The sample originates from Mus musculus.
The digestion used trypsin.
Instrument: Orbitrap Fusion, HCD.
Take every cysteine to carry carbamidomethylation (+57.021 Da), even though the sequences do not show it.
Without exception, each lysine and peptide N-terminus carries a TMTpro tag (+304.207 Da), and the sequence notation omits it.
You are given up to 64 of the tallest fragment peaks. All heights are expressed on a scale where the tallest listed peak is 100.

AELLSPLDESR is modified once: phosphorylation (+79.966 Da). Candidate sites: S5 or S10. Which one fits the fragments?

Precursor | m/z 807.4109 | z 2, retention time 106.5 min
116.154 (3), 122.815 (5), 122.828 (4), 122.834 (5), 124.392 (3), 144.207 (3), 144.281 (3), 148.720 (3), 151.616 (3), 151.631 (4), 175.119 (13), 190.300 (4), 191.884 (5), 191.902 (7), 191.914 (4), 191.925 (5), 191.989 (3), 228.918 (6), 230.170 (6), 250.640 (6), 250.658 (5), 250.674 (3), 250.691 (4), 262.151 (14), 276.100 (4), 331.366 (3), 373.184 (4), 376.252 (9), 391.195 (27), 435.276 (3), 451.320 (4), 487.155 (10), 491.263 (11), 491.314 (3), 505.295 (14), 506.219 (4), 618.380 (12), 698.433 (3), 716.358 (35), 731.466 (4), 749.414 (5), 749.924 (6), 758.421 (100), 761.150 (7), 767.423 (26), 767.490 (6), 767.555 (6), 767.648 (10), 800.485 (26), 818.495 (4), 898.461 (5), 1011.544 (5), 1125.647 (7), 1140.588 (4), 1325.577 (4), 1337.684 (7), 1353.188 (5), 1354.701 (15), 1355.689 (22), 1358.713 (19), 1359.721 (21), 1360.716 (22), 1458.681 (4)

Checked against y2 at 262.151, y3 at 391.195 and y6 at 716.358: S5 fits, no fit for S10. The site turns out to be S5: AELLS[+79.9663]PLDESR.

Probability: 0.99
Assigned peaks:
- 758.42: precursor-H3PO4(2+)
- 716.36: y6
- 391.20: y3
- 800.49: b5-H3PO4
- 262.15: y2
- 505.30: b2
- 175.12: y1
- 618.38: b3
- 376.25: b1
- 1125.65: b8-H3PO4
- 1011.54: y9-H3PO4
- 898.46: b5
- 506.22: y4
- 731.47: b4
- 1140.59: y10-H3PO4
- 373.18: y3-H2O